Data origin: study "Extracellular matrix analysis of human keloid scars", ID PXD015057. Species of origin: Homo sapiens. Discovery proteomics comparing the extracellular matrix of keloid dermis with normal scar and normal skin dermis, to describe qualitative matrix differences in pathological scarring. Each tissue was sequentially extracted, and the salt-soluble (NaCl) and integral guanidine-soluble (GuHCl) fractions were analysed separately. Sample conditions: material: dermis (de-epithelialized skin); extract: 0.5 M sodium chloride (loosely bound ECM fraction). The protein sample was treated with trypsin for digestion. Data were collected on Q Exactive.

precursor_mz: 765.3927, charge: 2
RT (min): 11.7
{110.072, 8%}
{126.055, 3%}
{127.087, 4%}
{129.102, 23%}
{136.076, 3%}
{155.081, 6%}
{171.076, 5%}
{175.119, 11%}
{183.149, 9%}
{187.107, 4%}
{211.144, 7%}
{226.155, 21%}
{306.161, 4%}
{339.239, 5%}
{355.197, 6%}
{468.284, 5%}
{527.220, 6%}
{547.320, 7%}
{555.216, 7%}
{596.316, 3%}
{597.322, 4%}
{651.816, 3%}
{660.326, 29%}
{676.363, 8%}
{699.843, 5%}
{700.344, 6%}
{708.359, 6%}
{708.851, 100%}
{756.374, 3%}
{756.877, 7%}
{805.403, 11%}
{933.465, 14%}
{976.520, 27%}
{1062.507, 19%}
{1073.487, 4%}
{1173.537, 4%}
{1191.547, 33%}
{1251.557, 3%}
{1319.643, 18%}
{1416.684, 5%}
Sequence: IPKEEQEETSAIR
Certainty: 0.99
Elemental formula: C64H108N18O25
Error: -1.6 ppm
Matched intensity: 75%
Cleavages seen: 9 of 12
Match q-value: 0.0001
Ions assigned:
{110.072, 8%} <unknown>
{126.055, 3%} <unknown>
{127.087, 4%} <unknown>
{129.102, 23%} <unknown>
{136.076, 3%} <unknown>
{155.081, 6%} <unknown>
{171.076, 5%} <unknown>
{175.119, 11%} <y(1)>
{183.149, 9%} <a(2)>
{187.107, 4%} <unknown>
{211.144, 7%} <b(2)>
{226.155, 21%} <internal PK>
{306.161, 4%} <unknown>
{339.239, 5%} <b(3)>
{355.197, 6%} <internal PKE>
{468.284, 5%} <b(4)>
{527.220, 6%} <unknown>
{547.320, 7%} <y(5)>
{555.216, 7%} <unknown>
{596.316, 3%} <unknown>
{597.322, 4%} <b(5)>
{651.816, 3%} <y(11)-NH3²⁺>
{660.326, 29%} <y(11)²⁺>
{676.363, 8%} <y(6)>
{699.843, 5%} <y(12)-H2O²⁺>
{700.344, 6%} <y(12)-NH3²⁺>
{708.359, 6%} <b(6)-NH3>
{708.851, 100%} <y(12)²⁺>
{756.374, 3%} <unknown>
{756.877, 7%} <prec-NH3²⁺>
{805.403, 11%} <y(7)>
{933.465, 14%} <y(8)>
{976.520, 27%} <unknown>
{1062.507, 19%} <y(9)>
{1073.487, 4%} <unknown>
{1173.537, 4%} <y(10)-H2O>
{1191.547, 33%} <y(10)>
{1251.557, 3%} <unknown>
{1319.643, 18%} <y(11)>
{1416.684, 5%} <y(12)>